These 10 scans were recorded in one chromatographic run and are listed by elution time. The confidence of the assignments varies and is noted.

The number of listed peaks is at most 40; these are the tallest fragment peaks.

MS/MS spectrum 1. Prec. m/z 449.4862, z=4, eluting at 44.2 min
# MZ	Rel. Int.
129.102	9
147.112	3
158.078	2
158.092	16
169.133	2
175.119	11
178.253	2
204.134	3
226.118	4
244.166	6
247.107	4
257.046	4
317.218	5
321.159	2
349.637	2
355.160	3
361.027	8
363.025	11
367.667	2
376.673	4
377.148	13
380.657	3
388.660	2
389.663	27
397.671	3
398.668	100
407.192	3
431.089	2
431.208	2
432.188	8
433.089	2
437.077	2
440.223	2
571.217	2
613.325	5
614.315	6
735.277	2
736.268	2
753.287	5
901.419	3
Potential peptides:
- SKPQEPVKAEEAEQPK - moderate, 70%
Measured neutral mass: 1793.916 Da
Peak annotations: 129.102 -> y1-H2O, 147.112 -> y1, 244.166 -> y2, 407.192 -> y7-NH3²⁺, 613.325 -> y11²⁺, 901.419 -> y8

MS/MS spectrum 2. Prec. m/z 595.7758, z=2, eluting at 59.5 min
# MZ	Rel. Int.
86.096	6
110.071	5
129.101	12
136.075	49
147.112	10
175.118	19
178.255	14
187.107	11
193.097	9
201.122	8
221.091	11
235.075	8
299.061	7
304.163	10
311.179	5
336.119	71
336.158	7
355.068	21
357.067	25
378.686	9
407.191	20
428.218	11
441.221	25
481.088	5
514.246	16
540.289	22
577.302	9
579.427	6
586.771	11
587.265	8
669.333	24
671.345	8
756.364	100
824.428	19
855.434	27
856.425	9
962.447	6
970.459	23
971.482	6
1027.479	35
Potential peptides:
- YGDVSEVHER - very strong, 99%
Measured neutral mass: 1189.537 Da
Specificity: one end was not made by the enzyme
Order not shown by the fragments: none
Peak annotations: 110.071 -> immonium H, 136.075 -> immonium Y, 175.118 -> y1, 187.107 -> int(VS), 193.097 -> a2, 221.091 -> b2, 304.163 -> y2, 336.119 -> b3, 378.686 -> y6²⁺, 428.218 -> y7²⁺, 441.221 -> y3, 514.246 -> y9²⁺, 540.289 -> y4, 586.771 -> p-H2O²⁺, 587.265 -> p-NH3²⁺, 669.333 -> y5, 756.364 -> y6, 855.434 -> y7, 970.459 -> y8, 1027.479 -> y9

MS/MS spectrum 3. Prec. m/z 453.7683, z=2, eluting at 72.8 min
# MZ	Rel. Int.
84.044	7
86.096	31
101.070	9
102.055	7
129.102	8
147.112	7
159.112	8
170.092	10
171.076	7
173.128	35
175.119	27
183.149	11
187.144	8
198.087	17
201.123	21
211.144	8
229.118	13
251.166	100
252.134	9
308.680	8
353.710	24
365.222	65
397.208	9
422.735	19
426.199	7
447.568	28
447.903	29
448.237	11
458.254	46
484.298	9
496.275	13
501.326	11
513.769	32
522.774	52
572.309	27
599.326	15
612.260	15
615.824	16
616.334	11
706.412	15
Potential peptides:
- SLPIVYSK - weak, 55%
Measured neutral mass: 905.522 Da
Peak annotations: 86.096 -> immonium L/I, 129.102 -> y1-H2O, 147.112 -> y1, 173.128 -> a2, 201.123 -> b2, 353.710 -> y6²⁺, 397.208 -> y3, 496.275 -> y4, 706.412 -> y6

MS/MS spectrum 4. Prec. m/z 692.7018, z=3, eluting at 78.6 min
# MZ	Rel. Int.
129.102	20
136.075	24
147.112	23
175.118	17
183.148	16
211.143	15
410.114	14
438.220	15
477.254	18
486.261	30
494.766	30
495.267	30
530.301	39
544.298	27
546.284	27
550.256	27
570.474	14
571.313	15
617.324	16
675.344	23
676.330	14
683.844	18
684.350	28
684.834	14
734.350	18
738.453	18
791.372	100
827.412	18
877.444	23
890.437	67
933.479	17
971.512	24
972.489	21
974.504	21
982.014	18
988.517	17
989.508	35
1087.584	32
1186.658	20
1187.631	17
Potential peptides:
- LPLVGGHEGAGVVVGMGENVKG - strong, 90%
Measured neutral mass: 2075.084 Da
Specificity: one end was not made by the enzyme
Order not shown by the fragments: L3-V4, G5-G11, M16-G17, E18-G22
Peak annotations: 183.148 -> a2, 211.143 -> b2, 486.261 -> y10-H2O²⁺, 494.766 -> b11²⁺, 495.267 -> y10²⁺, 544.298 -> b12²⁺, 546.284 -> y5, 734.350 -> y7, 791.372 -> y8, 827.412 -> y18²⁺, 890.437 -> y9, 933.479 -> y20²⁺, 971.512 -> y10-H2O, 972.489 -> y10-NH3, 982.014 -> y21²⁺, 988.517 -> b11, 989.508 -> y10, 1087.584 -> b12, 1186.658 -> b13

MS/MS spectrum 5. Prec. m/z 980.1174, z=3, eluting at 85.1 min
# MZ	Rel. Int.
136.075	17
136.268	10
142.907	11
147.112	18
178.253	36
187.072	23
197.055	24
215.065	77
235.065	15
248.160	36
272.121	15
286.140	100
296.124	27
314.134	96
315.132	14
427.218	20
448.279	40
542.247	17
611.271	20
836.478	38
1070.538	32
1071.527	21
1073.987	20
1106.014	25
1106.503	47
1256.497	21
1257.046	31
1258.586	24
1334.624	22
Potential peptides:
- (+42.01)-DGVLDSVTDQDSKDSTYSM(+15.99)SSTLSLTK - weak, 40%
Measured neutral mass: 2937.330 Da
Peak annotations: 136.075 -> immonium Y, 147.112 -> y1, 187.072 -> a2, 197.055 -> b2-H2O, 215.065 -> b2, 248.160 -> y2, 286.140 -> a3, 296.124 -> b3-H2O, 314.134 -> b3, 427.218 -> b4, 448.279 -> y4, 542.247 -> b5, 611.271 -> b6-H2O, 836.478 -> y8, 1070.538 -> y10, 1106.014 -> y20²⁺, 1334.624 -> y12

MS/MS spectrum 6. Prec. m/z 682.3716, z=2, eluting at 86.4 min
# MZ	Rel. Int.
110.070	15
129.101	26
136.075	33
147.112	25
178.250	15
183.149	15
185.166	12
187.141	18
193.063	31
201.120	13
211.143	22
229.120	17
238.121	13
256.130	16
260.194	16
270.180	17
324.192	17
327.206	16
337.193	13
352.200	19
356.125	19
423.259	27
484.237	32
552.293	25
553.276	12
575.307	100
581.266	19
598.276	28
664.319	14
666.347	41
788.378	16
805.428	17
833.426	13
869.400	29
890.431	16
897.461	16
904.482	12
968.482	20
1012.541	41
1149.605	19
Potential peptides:
- TLHGLQQYYIK - very strong, 99%
Measured neutral mass: 1362.729 Da
Specificity: one end was not made by the enzyme
Order not shown by the fragments: T1-L2, G4-Y8
Peak annotations: 110.070 -> immonium H, 129.101 -> y1-H2O, 136.075 -> immonium Y, 147.112 -> y1, 187.141 -> a2, 260.194 -> y2, 352.200 -> b3, 423.259 -> y3, 575.307 -> y9²⁺, 1012.541 -> y8, 1149.605 -> y9

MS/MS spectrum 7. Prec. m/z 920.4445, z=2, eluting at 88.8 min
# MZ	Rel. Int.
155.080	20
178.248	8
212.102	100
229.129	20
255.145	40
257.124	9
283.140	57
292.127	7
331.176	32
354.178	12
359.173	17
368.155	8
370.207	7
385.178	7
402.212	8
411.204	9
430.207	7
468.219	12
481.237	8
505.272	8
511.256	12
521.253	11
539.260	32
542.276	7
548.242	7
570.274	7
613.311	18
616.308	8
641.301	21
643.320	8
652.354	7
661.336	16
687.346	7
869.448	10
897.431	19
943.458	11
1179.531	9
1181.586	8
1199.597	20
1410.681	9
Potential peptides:
- QQQQQQQQQQQQQR - weak, 50%
Measured neutral mass: 1838.874 Da
Peak annotations: 229.129 -> a2, 257.124 -> b2, 368.155 -> b3-NH3, 385.178 -> b3, 542.276 -> y4-NH3, 641.301 -> b5, 687.346 -> y5, 897.431 -> b7, 943.458 -> y7, 1199.597 -> y9

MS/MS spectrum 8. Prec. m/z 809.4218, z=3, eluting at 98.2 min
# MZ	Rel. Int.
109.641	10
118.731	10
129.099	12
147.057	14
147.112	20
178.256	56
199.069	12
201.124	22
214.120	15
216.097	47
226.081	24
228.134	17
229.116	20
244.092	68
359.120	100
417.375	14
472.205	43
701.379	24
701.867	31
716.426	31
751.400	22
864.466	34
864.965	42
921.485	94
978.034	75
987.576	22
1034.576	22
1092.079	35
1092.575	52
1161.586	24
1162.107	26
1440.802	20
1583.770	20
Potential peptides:
- NEDLLNLNVALDDRN(+0.98)GQSALIK - strong, 85%
Measured neutral mass: 2425.244 Da
Order not shown by the fragments: N1-E2, L7-V9, A10-D13, R14-N15, G16-I21
Peak annotations: 147.112 -> y1, 201.124 -> int(DL-CO), 214.120 -> int(NV), 216.097 -> a2, 226.081 -> b2-H2O, 228.134 -> int(LN), 229.116 -> int(DL), 244.092 -> b2, 359.120 -> b3, 472.205 -> b4, 701.379 -> y13²⁺, 716.426 -> y7, 864.466 -> y16²⁺, 864.965 -> y16²⁺ 13C, 921.485 -> y17²⁺, 978.034 -> y18²⁺, 987.576 -> y9, 1034.576 -> y19²⁺, 1092.079 -> y20²⁺, 1092.575 -> y20²⁺ 13C

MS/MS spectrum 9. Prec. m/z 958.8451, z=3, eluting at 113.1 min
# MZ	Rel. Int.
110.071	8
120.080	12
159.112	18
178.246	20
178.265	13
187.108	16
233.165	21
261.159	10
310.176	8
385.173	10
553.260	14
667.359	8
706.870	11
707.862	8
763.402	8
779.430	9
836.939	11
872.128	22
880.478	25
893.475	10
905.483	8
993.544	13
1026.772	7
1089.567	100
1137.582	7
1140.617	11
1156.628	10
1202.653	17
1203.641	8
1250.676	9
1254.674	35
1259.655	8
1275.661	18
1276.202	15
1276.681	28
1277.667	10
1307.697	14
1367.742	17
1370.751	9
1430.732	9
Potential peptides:
- FLPAADALLEM(+15.99)IVLHLPSPVTAQAYR and a sodium ion in place of a proton (+21.982 Da), position not fixed by the fragments - weak, 40%
Measured neutral mass: 2873.513 Da
Peak annotations: 110.071 -> immonium H, 120.080 -> immonium F, 233.165 -> a2, 261.159 -> b2, 836.939 -> b15²⁺, 872.128 -> y24³⁺, 893.475 -> b16²⁺, 905.483 -> y8, 1089.567 -> y10, 1202.653 -> y11, 1259.655 -> b12-CH4SO, 1307.697 -> y24²⁺

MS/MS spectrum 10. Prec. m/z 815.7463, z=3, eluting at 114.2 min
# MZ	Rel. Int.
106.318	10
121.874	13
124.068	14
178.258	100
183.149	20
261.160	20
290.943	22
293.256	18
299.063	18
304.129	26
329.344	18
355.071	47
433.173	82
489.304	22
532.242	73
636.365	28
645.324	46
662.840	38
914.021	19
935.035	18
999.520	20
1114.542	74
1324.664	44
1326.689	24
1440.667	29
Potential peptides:
- (+42.01)-NFEVLFLTDPIDEYAFTQLK - weak, 40%
Measured neutral mass: 2444.217 Da
Peak annotations: 261.160 -> int(LF), 304.129 -> b2, 433.173 -> b3, 489.304 -> y4, 532.242 -> b4, 636.365 -> y5, 645.324 -> b5, 662.840 -> y11²⁺, 999.520 -> y8, 1114.542 -> y9, 1324.664 -> y11

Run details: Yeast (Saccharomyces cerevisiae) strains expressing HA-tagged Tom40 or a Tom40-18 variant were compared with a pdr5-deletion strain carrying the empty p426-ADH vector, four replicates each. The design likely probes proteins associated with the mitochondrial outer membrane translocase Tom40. Sample details: organism: Saccharomyces cerevisiae. For digestion, trypsin was used. The technique used to fragment the peptides was HCD.